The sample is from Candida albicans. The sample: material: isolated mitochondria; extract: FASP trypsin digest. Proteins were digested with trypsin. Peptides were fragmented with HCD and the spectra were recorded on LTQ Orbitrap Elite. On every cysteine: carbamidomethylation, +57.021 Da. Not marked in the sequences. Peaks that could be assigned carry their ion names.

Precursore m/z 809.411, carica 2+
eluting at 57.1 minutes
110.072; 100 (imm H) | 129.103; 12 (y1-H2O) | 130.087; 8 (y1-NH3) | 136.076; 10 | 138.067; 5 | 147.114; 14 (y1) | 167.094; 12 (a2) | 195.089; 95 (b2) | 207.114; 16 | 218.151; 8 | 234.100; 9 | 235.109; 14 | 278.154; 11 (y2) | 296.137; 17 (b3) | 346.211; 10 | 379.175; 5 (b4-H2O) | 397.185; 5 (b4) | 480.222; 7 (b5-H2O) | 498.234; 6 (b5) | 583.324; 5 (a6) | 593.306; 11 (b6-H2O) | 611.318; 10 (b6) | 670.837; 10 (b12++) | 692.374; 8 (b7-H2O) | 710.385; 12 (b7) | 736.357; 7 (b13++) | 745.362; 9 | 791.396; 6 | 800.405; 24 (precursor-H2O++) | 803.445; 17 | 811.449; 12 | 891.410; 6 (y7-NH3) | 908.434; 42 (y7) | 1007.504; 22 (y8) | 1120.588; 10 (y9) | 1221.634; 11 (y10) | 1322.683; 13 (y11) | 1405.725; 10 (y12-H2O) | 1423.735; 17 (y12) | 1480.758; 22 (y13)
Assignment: HGTTTIVPFRDDMK [firm, 99%]
Mods: none
Calculated monoisotopic mass: 1616.7981 Da
Matched intensity: 82%
Backbone bonds with an ion: 9 of 13
From protein: NAD-dependent epimerase/dehydratase domain-containing protein (CAALFM_C301610WA, A0A1D8PJA6)
Taxon: Candida albicans
Observed mass: 1616.807 Da